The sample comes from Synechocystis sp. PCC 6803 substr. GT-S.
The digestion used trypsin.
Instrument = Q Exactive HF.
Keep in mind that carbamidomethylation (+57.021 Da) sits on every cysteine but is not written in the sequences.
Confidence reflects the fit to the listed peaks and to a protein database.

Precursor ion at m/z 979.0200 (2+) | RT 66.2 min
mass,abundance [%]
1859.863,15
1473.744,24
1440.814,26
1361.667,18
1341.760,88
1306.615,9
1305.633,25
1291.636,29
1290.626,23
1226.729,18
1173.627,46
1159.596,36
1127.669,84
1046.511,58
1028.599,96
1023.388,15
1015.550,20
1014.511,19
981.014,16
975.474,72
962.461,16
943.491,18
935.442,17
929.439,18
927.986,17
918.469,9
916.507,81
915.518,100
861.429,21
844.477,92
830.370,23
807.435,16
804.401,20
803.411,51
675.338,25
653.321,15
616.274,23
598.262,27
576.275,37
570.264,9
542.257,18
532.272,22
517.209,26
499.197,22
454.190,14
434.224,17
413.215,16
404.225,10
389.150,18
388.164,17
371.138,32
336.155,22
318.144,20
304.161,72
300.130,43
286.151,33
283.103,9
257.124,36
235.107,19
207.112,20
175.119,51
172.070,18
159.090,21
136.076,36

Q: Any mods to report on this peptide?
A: The answer is no.

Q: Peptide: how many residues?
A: Residues: 18.

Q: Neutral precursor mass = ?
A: It is 1956.025 Da, since (m/z − 1.00728) × 2 gives that value.

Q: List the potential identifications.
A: EMQQVDVVIAPSLLTEGK (confidence 99%)

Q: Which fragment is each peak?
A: [(371.14, "b3-H2O"), (388.16, "int. MQQ"), (389.15, "b3"), (434.22, "y4"), (499.20, "b4-H2O"), (517.21, "b4"), (598.26, "b5-H2O"), (616.27, "b5"), (830.37, "b7"), (844.48, "y8"), (915.52, "y9"), (929.44, "b8"), (1028.60, "y10"), (1127.67, "y11"), (1226.73, "y12"), (1341.76, "y13"), (1440.81, "y14")]

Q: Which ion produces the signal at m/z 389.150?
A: m/z 389.150 is identified as b3, representing the first 3 residues (EMQ), charge 1+.

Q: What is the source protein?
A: IMP dehydrogenase subunit (guaB, P73853), residues 358 to 375.